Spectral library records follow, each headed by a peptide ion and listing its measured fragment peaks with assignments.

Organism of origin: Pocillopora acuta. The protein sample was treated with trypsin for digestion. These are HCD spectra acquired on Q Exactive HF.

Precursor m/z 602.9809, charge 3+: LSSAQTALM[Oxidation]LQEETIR
[129.066, 112];[129.102, 1000];[130.066, 113];[136.076, 602];[147.113, 177]
[157.097, 211];[167.081, 152];[173.128, 291] "a2+";[175.119, 443] "y1+";[185.092, 311]
[186.087, 140];[200.103, 140];[201.123, 309] "b2+";[223.108, 117];[251.069, 149]
[251.104, 169];[261.128, 130];[261.158, 160];[270.145, 120] "b3-H2O+";[303.214, 789]
[325.187, 124];[330.147, 99];[348.155, 161];[368.154, 124];[379.199, 107] "y6-H2O++"
[389.252, 160] "y3+";[418.242, 133];[447.226, 109];[518.297, 262] "y4+";[531.329, 173]
[560.304, 268];[562.247, 128];[578.822, 195];[622.341, 101];[629.329, 123] "y5-H2O+"
[641.316, 145];[647.336, 745] "y5+";[649.295, 134];[659.333, 168] "b7+";[707.373, 457]
[715.448, 255];[754.413, 122] "b8-H2O+";[757.382, 125] "y6-H2O+";[758.368, 200] "y6-NH3+";[772.426, 136] "b8+"
[775.394, 593] "y6+";[815.342, 143];[820.457, 316];[830.471, 299];[853.443, 117]
[888.478, 634] "y7+";[891.494, 179];[901.507, 272];[902.522, 122];[971.507, 188]
[972.540, 232];[988.504, 172];[1001.521, 239];[1005.540, 123];[1035.512, 171] "y8+"
[1059.571, 195];[1084.590, 129];[1090.470, 136];[1156.629, 255]
Confidence: very high